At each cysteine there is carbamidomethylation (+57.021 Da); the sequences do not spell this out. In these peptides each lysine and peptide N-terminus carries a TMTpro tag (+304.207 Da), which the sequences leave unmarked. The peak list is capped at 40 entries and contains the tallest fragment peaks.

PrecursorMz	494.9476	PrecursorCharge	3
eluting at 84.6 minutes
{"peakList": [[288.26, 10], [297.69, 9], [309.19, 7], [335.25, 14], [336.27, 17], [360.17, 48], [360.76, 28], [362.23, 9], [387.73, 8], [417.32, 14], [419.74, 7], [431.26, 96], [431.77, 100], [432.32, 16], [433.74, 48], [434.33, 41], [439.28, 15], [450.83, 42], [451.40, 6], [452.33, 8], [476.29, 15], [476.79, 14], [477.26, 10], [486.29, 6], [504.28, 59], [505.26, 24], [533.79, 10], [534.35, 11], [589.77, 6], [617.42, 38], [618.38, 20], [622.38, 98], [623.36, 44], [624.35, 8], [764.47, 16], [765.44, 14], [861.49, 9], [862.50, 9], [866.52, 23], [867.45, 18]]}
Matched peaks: 288.26 y2, 417.32 y3, 504.28 y4, 617.42 y5, 309.19 y5 2+, 764.47 y6, 861.49 y7, 362.23 b1, 622.38 b3, 866.52 b5, 433.74 b5 2+, 533.79 b7 2+, 486.29 y4-H2O, 431.26 y7 2+ or a2, 505.26 y4 M+1, 618.38 y5 M+1, 623.36 b3 M+1
Peptide call: GPYPFISELR
Certainty: confident, 99%
Other candidates: none close
Chemical formula: C64[13C]7H108N14[15N]2O18
Share of listed intensity explained: 53%
Bond coverage: 7 of 9
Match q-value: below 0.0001
Taxon: Streptomyces formicae
Order not fixed by the main ion series: P2-Y3, L9-R10

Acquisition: The biological source of the sample is Streptomyces formicae. Experimental condition: material: whole-cell biomass; medium: SFM agar; time: 5 days growth. Peptides were produced with trypsin as the protease. Instrument and fragmentation method: Orbitrap Eclipse, CID. Low-resolution MS/MS; allow 0.5 m/z on fragment masses.